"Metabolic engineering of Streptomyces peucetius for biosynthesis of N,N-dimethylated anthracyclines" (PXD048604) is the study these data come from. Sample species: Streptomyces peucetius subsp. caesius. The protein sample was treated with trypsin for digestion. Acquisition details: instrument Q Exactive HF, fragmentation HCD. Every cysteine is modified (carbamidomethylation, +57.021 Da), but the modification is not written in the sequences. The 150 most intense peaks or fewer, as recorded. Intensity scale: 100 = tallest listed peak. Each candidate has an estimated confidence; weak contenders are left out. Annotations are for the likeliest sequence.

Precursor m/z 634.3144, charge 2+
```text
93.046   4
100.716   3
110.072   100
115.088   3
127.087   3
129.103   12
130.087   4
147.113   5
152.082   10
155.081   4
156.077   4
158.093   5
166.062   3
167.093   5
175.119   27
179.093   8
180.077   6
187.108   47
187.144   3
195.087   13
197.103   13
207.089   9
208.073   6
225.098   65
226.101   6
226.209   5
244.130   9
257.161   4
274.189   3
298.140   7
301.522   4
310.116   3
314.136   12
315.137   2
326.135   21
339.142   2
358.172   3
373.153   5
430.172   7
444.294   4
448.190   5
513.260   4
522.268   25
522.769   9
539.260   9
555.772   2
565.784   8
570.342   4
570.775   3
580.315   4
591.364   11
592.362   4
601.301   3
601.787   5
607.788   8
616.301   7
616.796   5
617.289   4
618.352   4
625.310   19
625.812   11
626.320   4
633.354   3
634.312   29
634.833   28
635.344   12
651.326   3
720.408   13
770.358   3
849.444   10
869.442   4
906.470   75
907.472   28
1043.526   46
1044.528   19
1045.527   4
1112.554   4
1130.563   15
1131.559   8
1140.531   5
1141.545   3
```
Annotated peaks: {"110.072": "H immonium", "158.093": "y1-NH3", "167.093": "internal-HG-CO", "175.119": "y1", "195.087": "internal-HG", "197.103": "a2", "207.089": "b2-H2O", "225.098": "b2", "226.101": "b2 M+1", "257.161": "y2-NH3", "274.189": "y2", "444.294": "y4", "448.190": "b8^2", "513.260": "y9-H2O^2", "522.268": "y9^2", "522.769": "y9^2 M+1", "565.784": "y10^2", "591.364": "y5", "592.362": "y5 M+1", "625.310": "precursor-H2O^2", "625.812": "precursor-H2O^2 M+1", "634.312": "precursor^2", "720.408": "y6", "849.444": "y7", "906.470": "y8", "907.472": "y8 M+1", "1043.526": "y9", "1044.528": "y9 M+1", "1045.527": "y9 M+2", "1112.554": "y10-H2O", "1130.563": "y10", "1131.559": "y10 M+1"}
Proposed sequence: HSHGEEFAVVR
Assignment confidence: 99%
Close rivals: none
Mods: none; Mass error: +2.9 ppm; Backbone bonds with an ion: 10 of 10; Measured neutral mass: 1266.614 Da